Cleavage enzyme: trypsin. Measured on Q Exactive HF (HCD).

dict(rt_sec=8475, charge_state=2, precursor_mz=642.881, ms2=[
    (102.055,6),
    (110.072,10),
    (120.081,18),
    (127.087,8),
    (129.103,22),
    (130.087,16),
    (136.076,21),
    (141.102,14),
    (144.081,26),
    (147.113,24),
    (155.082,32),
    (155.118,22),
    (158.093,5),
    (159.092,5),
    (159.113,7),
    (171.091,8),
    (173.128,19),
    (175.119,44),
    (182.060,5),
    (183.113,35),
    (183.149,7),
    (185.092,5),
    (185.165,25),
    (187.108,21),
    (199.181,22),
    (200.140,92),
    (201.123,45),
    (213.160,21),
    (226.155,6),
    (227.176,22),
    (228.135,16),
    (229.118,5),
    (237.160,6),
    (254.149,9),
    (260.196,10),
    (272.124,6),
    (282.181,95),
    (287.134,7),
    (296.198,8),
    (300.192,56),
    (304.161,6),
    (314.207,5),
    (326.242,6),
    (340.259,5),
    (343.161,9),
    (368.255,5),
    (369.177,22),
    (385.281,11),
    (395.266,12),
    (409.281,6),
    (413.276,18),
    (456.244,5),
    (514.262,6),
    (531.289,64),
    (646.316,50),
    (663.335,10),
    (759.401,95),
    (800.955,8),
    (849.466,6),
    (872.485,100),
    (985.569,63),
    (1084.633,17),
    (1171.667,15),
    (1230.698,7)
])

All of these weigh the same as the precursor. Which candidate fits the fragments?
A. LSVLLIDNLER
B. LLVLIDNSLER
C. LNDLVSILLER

A (LSVLLIDNLER).

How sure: 99%
Identified fragments: 102.06 -> Imm-E | 158.09 -> y1-NH3 | 159.11 -> int. SV-CO | 173.13 -> a2 | 175.12 -> y1 | 183.11 -> b2-H2O | 185.17 -> int. VL-CO | 187.11 -> int. SV | 199.18 -> int. LL-CO | 200.14 -> int. NL-CO | 201.12 -> b2 | 213.16 -> int. VL | 227.18 -> int. LL | 228.14 -> int. NL | 229.12 -> int. ID | 282.18 -> b3-H2O | 287.13 -> y2-NH3 | 300.19 -> b3 | 304.16 -> y2 | 326.24 -> int. VLL | 340.26 -> int. LLI | 343.16 -> int. IDN | 385.28 -> a4 | 395.27 -> b4-H2O | 413.28 -> b4 | 456.24 -> int. LIDN | 514.26 -> y4-NH3 | 531.29 -> y4 | 646.32 -> y5 | 759.40 -> y6 | 872.49 -> y7 | 985.57 -> y8 | 1084.63 -> y9 | 1171.67 -> y10